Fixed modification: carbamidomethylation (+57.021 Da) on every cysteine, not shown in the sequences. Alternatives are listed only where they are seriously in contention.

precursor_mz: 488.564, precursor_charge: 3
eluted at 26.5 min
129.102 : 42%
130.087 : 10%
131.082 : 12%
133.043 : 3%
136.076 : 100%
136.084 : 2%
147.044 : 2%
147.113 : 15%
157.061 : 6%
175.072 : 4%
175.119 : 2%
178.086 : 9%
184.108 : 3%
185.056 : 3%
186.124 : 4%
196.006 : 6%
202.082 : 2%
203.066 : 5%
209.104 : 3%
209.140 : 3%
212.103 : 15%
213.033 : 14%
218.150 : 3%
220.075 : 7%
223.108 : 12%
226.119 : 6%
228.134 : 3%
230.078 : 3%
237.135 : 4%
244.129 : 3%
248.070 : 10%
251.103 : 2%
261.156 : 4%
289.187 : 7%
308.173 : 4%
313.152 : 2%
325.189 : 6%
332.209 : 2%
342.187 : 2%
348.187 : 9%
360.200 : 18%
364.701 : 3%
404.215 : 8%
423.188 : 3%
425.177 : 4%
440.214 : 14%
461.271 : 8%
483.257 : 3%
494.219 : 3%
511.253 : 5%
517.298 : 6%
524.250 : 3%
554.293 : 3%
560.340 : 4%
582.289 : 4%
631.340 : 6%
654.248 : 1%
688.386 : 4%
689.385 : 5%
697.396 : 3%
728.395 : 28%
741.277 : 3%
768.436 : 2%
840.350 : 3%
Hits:
1) YSDNSEAHVISNK - very strong, 99%
Elemental formula: C61H94N18O24; Calculated monoisotopic mass: 1462.6688 Da; Share of listed intensity explained: 47%; Bonds covered: 8 of 12; From protein: DUF4139 domain-containing protein (TDE_1089, Q73NR3); Protein positions: 149-161; Protein's organism: Treponema denticola; Precursor neutral mass: 1462.670 Da; Residues whose order the peaks leave open: Y1-S2, D3-E6
Interpreted peaks: 136.08 is imm Y, 129.10 is y1-H2O, 147.11 is y1, 131.08 is y2++, 223.11 is a2, 130.09 is y1-NH3, 348.19 is y3, 461.27 is y4, 261.16 is y2, 308.17 is int(AHV), 425.18 is int(SEAH), 560.34 is y5, 697.40 is y6, 244.13 is y2-NH3, 251.10 is b2, 768.44 is y7
Probable second peptide in the scan: SCPNLDAAK, charge 2, m/z 488.23; its peaks: 218.15 is y2, 248.07 is b2, 289.19 is y3, 404.22 is y4, 517.30 is y5, 631.34 is y6, 728.40 is y7

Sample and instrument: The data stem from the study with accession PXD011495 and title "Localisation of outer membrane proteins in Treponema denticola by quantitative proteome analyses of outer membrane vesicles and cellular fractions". Sample organism: Treponema denticola ATCC 35405. The protease used was trypsin. Instrument used: Q Exactive. Fragmentation used: HCD.